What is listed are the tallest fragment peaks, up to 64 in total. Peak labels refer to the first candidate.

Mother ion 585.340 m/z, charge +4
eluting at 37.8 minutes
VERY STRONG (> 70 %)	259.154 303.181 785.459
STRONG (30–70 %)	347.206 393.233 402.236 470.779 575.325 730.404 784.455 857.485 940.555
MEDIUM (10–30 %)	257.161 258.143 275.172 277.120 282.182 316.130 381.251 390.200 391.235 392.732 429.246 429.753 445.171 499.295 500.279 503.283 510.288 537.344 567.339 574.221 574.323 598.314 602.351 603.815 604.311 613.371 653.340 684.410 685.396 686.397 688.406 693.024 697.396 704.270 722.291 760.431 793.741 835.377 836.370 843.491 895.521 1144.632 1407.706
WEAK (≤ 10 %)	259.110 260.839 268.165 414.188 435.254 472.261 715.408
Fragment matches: 402.236 -> y4 | 470.779 -> y10++ | 598.314 -> b7-H2O | 602.351 -> y6 | 697.396 -> b8-H2O | 715.408 -> b8 | 730.404 -> y8 | 843.491 -> y9 | 940.555 -> y10 | 1144.632 -> y12
Match: VLAGSSTVPIAVVGFPLGASLPSAK
Probability: 0.90
Mods: none
Matched intensity: 19%
Cleavages seen: 7 of 24
Order not shown by the fragments: V1-V8, P9-V13, G14-F15, G18-A19, S20-L21, P22-K25
Likely co-fragmented peptide: GKDAISIPIPFIDIPR, charge 3, m/z 584.67; its peaks: 613.371 -> y5 | 760.431 -> y6 | 857.485 -> y7 | 895.521 -> b9

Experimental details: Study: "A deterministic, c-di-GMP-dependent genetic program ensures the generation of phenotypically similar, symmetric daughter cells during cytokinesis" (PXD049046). The sample comes from Myxococcus xanthus. Experimental condition: material: cells; treatment: biotin 100 µM and cephalexin 35 µg/ml; time: 4 h; medium: 1% CTT liquid medium; extract: streptavidin enrichment of biotinylated proteins, on-bead tryptic digest. For digestion, trypsin was used. MS/MS on Orbitrap Exploris 480, fragmentation by HCD.